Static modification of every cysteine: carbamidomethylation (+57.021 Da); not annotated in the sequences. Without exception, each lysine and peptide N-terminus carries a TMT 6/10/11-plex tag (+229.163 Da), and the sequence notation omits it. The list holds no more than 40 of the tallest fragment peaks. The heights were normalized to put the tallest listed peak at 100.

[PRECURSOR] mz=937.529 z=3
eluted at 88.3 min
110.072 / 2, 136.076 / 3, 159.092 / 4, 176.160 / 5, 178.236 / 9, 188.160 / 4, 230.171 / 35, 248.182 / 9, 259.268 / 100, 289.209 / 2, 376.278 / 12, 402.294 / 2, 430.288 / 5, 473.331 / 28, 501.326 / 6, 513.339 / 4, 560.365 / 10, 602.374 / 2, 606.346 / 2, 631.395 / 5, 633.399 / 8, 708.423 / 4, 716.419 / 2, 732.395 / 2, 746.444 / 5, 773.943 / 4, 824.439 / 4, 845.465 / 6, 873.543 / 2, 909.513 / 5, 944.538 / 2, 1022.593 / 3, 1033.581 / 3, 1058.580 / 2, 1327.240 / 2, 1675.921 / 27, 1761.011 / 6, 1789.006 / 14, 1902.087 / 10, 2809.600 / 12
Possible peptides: {"SLATNEVNKMEILYWSPK": "99%"}
Mods: only the fixed ones | Molecular formula: C120[13C]12H211N26[15N]3O35S | Calculated mass: 2809.5657 Da | Bond coverage: 16 of 17 | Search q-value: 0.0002 | From protein: Putative acetyltransferase YjbC (yjbC, O31601) | Protein's organism: Bacillus subtilis | Measured neutral mass: 2809.565 Da
Fragment annotation: y1 376.278 | y2 473.331 | y3 560.365 | y4 746.444 | y5 909.513 | y6 1022.593 | b2 430.288 | b3 501.326 | b4 602.374 | b5 716.419 | b6 845.465 | b7 944.538 | b8 1058.580 | b9++ 708.423 | b10++ 773.943 | b11 1675.921 | b12 1789.006 | b13 1902.087 | a1 289.209 | a2 402.294 | a12 1761.011 | internal-NKME 732.395 | immonium Y 136.076 | immonium W 159.092 | tag ion 230.171

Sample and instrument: The sample was obtained from Bacillus subtilis PY79. Sample conditions: strain: PY79; material: mature spores; extract: high pH reversed-phase peptide fraction; fraction: 7. Cleaved with trypsin. The spectra were recorded on Orbitrap Fusion.